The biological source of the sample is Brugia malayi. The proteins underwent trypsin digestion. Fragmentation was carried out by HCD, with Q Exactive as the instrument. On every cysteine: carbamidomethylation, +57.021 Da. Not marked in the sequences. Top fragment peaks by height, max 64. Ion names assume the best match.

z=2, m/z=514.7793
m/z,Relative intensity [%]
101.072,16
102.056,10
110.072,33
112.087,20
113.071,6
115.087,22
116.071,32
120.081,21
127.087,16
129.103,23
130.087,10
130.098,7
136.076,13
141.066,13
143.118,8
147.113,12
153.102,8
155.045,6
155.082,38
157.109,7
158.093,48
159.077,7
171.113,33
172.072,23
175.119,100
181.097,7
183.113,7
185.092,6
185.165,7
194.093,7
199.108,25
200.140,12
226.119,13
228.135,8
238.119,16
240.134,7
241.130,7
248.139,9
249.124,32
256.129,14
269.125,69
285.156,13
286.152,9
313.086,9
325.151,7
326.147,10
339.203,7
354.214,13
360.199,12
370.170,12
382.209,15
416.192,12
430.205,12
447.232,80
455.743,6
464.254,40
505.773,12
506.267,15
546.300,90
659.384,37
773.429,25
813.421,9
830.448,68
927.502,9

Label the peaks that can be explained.
175.119,y1
360.199,y3
447.232,y4
546.300,y5
659.384,y6
773.429,y7
830.448,y8
927.502,y9
464.254,y9++
199.108,b2
256.129,b3
370.170,b4
157.109,y1-H2O
158.093,y1-NH3
286.152,y2-NH3
430.205,y4-NH3
813.421,y8-NH3
455.743,y9-NH3++
181.097,b2-H2O
238.119,b3-H2O
171.113,a2
228.135,a3
505.773,prec-H2O++
506.267,prec-NH3++
127.087,int(PG-CO)
155.082,int(PG)
172.072,int(GN)
269.125,int(PGN)
285.156,int(GNL)
382.209,int(PGNL)
101.072,imm Q
112.087,imm R-NH3

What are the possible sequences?
- TPGNLVSGQR: 0.99

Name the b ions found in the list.
b2, b3 and b4.

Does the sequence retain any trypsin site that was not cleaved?
It has none.